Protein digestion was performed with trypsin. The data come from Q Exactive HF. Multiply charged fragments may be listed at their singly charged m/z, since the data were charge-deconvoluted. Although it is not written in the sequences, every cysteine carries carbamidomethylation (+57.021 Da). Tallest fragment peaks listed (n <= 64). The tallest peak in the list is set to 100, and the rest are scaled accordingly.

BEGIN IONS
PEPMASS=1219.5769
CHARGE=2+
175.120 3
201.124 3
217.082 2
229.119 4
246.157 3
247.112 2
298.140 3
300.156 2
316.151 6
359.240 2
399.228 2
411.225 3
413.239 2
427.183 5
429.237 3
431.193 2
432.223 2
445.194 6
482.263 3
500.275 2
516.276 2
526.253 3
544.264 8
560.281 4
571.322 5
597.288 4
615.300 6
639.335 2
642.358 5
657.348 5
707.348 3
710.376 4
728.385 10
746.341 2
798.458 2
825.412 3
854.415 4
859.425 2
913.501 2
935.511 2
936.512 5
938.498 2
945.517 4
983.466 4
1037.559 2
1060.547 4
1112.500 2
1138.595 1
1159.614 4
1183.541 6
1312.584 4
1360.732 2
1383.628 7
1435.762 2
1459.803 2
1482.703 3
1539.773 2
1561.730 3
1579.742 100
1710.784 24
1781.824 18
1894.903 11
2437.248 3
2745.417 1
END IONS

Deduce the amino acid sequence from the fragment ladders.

The neutral mass calculated from the precursor m/z 1219.5769 and charge 2+ is 2437.139 Da.

Reading from the C-terminal end, the y series starts at water plus a proton (19.018):
y1 175.120: +156.102 = R
y2 246.157: +71.037 = A
y ion 432.223: +186.066 = a mass that would fit W, or A + D, or E + G
y ion 560.281: +128.058 = a mass that would fit Q, or A + G
y ion 707.348: +147.067 = F
y ion 854.415: +147.067 = F
y ion 983.466: +129.051 = E
y ion 1112.500: +129.034 = E
y ion 1183.541: +71.041 = A
y ion 1312.584: +129.043 = E
y ion 1383.628: +71.044 = A
y ion 1482.703: +99.075 = V
y ion 1579.742: +97.039 = P
y ion 1710.784: +131.042 = M
y ion 1781.824: +71.040 = A
y ion 1894.903: +113.079 = L/I
Whole peptide (MH+) minus the last y ion: 543.24 = a stretch of undetermined residues

b ladder, read from the N-terminal end, beginning with a proton (1.007):
b2 229.119: +228.112 = a mass that would fit D + L/I, or E + V, or M + P
b3 316.151: +87.032 = S
b4 445.194: +129.043 = E
b5 544.264: +99.070 = V
b6 657.348: +113.084 = L/I
b7 728.385: +71.037 = A
b8 859.425: +131.040 = M

Together the steps give [gap 228.112]SEVLAMPVAEAEEFF[gap 128.058][gap 186.066]AR, with each open stretch written as its mass. L stands for leucine or isoleucine, which have the same mass.

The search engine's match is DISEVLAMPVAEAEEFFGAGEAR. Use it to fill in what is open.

228.112 Da is DI, whose residues add up to 228.111.
128.058 Da is GA, whose residues add up to 128.059.
186.066 Da is GE, whose residues add up to 186.064.
Calculated mass 2437.147 Da; observed 2437.139 Da.

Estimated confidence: 0.99
Explained peaks:
175.120: y1
246.157: y2
432.223: y4
560.281: y6
707.348: y7
854.415: y8
983.466: y9
1112.500: y10
1183.541: y11
1312.584: y12
1383.628: y13
1482.703: y14
1579.742: y15
1710.784: y16
1781.824: y17
1894.903: y18
229.119: b2
316.151: b3
445.194: b4
544.264: b5
657.348: b6
728.385: b7
859.425: b8
1561.730: y15-H2O
298.140: b3-H2O
427.183: b4-H2O
526.253: b5-H2O
639.335: b6-H2O
710.376: b7-H2O
201.124: a2
217.082: int SE
300.156: int VAE
413.239: int EVLA
429.237: int ISEV
597.288: int PVAEAE